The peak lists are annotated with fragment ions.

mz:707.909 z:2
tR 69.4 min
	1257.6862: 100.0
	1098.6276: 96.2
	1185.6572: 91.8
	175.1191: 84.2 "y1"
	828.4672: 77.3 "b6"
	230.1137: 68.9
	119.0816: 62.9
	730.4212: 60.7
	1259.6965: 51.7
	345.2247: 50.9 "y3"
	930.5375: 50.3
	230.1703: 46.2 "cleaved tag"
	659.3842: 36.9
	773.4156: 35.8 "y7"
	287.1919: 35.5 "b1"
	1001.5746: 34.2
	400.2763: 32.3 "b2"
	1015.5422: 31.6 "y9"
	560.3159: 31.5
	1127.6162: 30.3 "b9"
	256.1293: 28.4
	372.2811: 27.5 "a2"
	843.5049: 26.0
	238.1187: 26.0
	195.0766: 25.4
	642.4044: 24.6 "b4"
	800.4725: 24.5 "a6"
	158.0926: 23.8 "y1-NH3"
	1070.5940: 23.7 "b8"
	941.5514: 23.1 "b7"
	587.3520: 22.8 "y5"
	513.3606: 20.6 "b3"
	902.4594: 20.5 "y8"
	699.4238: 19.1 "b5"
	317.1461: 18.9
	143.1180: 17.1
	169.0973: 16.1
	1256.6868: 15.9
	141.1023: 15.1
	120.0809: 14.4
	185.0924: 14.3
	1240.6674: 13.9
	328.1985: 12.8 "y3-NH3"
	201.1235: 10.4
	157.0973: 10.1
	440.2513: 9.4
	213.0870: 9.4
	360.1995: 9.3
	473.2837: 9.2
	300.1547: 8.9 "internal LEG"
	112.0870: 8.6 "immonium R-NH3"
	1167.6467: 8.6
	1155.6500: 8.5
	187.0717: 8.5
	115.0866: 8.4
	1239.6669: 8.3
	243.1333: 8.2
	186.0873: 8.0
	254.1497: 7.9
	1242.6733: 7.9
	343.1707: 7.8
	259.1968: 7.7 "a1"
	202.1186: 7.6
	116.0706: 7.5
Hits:
1. [TMT6plex]-GILEGELEGIR (confidence 99%)
Modifications: a TMT 6/10/11-plex tag on the N-terminus | Theoretical neutral mass: 1413.8030 Da | Explained intensity: 39% | Bond coverage: 10 of 10 | Protein's organism: Homo sapiens

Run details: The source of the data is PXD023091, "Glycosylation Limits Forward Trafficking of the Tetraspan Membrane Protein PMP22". Taxonomy: Homo sapiens. Digest: trypsin. Method used for fragmentation: HCD.